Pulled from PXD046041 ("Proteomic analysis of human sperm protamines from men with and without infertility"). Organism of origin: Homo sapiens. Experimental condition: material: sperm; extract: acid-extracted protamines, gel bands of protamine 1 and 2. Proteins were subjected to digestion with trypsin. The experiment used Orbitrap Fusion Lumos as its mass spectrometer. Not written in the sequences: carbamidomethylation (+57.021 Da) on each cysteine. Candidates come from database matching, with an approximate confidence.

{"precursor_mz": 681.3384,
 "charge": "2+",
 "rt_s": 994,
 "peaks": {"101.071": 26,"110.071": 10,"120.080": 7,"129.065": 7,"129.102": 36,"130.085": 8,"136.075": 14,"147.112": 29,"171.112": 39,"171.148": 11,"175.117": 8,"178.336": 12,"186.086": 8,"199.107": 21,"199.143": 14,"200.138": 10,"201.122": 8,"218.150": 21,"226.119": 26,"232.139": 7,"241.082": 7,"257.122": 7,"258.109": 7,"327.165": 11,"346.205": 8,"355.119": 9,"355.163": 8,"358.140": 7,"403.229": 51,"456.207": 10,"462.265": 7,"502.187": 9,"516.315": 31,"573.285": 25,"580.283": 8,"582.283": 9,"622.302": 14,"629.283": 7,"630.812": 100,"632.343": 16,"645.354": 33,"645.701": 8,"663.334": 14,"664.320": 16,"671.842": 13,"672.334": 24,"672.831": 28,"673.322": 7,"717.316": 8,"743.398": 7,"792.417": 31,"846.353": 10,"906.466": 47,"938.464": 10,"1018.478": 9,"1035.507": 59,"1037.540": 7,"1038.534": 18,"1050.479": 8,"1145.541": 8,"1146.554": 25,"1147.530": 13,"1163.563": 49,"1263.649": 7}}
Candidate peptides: {"TPQENFEIGQAK": "almost certain, 99%"}
Mods: none | Formula: C59H92N16O21 | Precursor mass error: -0.0 ppm | Explained intensity: 71% | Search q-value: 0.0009 | From protein: Transketolase-like protein 2 (TKTL2, Q9H0I9) | Position in protein: 486-497 | Taxon: Homo sapiens | Measured neutral mass: 1360.662 Da | Specificity: one end was not made by the enzyme
Annotated peaks:
ion	m/z
y11^2	630.812
y9	1035.507
y4	403.229
y10	1163.563
y8	906.466
a2	171.112
y1-H2O	129.102
y6	645.354
y5	516.315
y7	792.417
y1	147.112
precursor-H2O^2 M+1	672.831
int PQ	226.119
Imm-Q	101.071
y10-H2O^2	573.285
precursor-H2O^2	672.334
b2	199.107
y2	218.150
y11-NH3^2	622.302
b3	327.165
b7	846.353
b4	456.207
y2-H2O	200.138
y10^2	582.283
y9-NH3	1018.478
int GQ	186.086
y1-NH3	130.085
y2-NH3	201.122
y3	346.205
b6	717.316
Imm-F	120.080
int QE	258.109
int GQA	257.122